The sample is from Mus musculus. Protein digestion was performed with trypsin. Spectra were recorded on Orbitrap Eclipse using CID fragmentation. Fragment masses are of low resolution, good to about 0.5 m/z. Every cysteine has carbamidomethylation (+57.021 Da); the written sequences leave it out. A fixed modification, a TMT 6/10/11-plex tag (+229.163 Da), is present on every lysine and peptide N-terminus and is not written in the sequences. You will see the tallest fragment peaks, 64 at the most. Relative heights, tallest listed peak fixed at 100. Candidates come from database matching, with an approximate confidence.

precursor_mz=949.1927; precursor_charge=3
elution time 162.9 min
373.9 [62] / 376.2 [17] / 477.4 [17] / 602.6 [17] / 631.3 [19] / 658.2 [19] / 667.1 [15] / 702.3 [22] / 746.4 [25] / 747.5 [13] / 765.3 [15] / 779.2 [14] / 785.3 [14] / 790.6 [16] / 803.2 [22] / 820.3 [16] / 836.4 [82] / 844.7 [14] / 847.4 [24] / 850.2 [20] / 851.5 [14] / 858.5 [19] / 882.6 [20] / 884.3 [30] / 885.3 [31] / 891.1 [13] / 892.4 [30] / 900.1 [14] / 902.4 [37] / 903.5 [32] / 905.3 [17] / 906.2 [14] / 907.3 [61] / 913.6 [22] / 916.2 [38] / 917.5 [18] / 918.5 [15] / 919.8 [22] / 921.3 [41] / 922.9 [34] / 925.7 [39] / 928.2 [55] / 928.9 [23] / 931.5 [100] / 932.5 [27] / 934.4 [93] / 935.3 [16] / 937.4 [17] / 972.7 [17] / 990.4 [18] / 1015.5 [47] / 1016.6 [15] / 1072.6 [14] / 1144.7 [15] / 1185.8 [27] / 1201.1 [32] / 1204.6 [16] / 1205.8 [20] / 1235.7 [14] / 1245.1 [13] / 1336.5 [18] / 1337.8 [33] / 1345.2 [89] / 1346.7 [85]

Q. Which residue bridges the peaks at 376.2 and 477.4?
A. The gap amounts to 101.2; the matching residue is threonine (T) at residue mass 101.0.

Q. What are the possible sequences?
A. SEGQATVIQQLEQTIEDLRTK
Estimated confidence: 99%

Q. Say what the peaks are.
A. y4^2 373.9, b8 1015.5, y13^2 916.2, b7 902.4, y19^2 1201.1, y4 746.4, b6 803.2, b5 702.3, b4 631.3, y6 990.4, y2 477.4, y14^2 972.7, y1 376.2, y8 1204.6, y9^2 667.1, b8 isotope 1016.6, b6-H2O 785.3, b20^2 1235.7, y16^2 1072.6, y4 isotope 747.5

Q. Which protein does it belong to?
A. Formin-2 (Fmn2, Q9JL04), residues 646 to 666.

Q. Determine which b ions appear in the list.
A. b4, b5, b6, b7, b8 and b20.

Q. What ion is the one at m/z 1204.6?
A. Peak m/z 1204.6 -> y8: the last 8 residues (TIEDLRTK), charge 1+.